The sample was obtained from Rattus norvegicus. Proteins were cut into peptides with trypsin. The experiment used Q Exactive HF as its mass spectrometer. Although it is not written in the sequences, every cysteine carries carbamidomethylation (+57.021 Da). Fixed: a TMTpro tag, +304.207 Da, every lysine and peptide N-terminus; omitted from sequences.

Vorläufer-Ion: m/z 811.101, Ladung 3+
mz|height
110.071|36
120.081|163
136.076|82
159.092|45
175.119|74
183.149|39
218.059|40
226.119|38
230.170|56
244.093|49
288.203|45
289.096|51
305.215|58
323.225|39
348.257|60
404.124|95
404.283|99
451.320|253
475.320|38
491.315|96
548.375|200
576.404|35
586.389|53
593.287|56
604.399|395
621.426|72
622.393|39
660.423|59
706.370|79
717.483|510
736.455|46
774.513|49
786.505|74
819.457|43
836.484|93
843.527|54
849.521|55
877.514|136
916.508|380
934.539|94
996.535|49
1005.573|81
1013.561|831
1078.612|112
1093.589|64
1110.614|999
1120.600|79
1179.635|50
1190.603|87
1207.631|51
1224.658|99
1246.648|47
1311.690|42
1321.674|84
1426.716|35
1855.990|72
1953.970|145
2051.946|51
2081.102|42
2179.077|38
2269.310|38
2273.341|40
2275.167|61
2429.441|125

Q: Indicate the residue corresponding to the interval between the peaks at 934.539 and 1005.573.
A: Observed difference: 71.034. Matching residue: alanine (A). Residue mass: 71.037.

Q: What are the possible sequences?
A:
  VSLLCGADSNPPPLLTWMR (prob. 0.99)

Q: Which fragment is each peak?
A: 159.092 -> imm. W, 175.119 -> y1, 218.059 -> internal CG, 244.093 -> internal GAD, 289.096 -> internal CGA, 305.215 -> whole tag, 404.124 -> internal CGAD, 404.283 -> b1, 491.315 -> b2, 576.404 -> a3, 586.389 -> b3-H2O, 593.287 -> y4, 604.399 -> b3, 706.370 -> y5, 717.483 -> b4, 819.457 -> y6, 849.521 -> a5, 877.514 -> b5, 916.508 -> y7, 934.539 -> b6, 996.535 -> y8-NH3, 1005.573 -> b7, 1013.561 -> y8, 1093.589 -> y9-NH3, 1110.614 -> y9, 1120.600 -> b8, 1179.635 -> a9, 1207.631 -> b9, 1224.658 -> y10, 1311.690 -> y11, 1321.674 -> b10, 1426.716 -> y12

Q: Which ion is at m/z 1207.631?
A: Identity of m/z 1207.631: b9 - the first 9 residues (VSLLCGADS), charge 1+.

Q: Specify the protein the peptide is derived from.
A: Myelin-associated glycoprotein (Mag, P07722), residues 257 to 275.

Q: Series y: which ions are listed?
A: y1, y4, y5, y6, y7, y8, y9, y10, y11 and y12.